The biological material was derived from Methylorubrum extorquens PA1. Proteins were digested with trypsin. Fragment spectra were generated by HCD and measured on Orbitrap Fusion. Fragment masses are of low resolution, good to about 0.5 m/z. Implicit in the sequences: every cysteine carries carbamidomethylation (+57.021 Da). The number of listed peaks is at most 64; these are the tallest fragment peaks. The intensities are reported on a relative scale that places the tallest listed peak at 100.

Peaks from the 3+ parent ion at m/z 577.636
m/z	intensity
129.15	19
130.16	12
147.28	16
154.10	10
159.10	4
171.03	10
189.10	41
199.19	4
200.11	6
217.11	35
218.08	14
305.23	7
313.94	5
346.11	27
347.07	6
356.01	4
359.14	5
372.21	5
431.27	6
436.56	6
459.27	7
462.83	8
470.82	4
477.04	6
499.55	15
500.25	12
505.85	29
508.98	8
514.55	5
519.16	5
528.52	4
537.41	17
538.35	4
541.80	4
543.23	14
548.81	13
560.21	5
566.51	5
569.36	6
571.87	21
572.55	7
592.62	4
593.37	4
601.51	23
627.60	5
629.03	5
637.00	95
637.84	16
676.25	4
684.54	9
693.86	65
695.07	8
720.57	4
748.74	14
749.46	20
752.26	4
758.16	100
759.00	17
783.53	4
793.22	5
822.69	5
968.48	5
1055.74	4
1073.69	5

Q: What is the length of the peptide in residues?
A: Residue count: 16.

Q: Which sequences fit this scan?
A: SEEIAKSDRPELASAK - 0.99

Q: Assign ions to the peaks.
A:
y1-H2O	129.15
y1	147.28
a2	189.10
b2	217.11
y3	305.23
b3	346.11
y8++	436.56
b4	459.27
y14+++	505.85
b9++	508.98
y10++	537.41
p-H2O+++	571.87
y11++	601.51
y12++	637.00
y13-H2O++	684.54
y13++	693.86
y14++	758.16
y15++	822.69
y10	1073.69

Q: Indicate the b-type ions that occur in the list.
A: b2, b3, b4 and b9.

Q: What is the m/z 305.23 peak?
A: The peak at m/z 305.23 belongs to y3, i.e. the last 3 residues (SAK), charge 1+.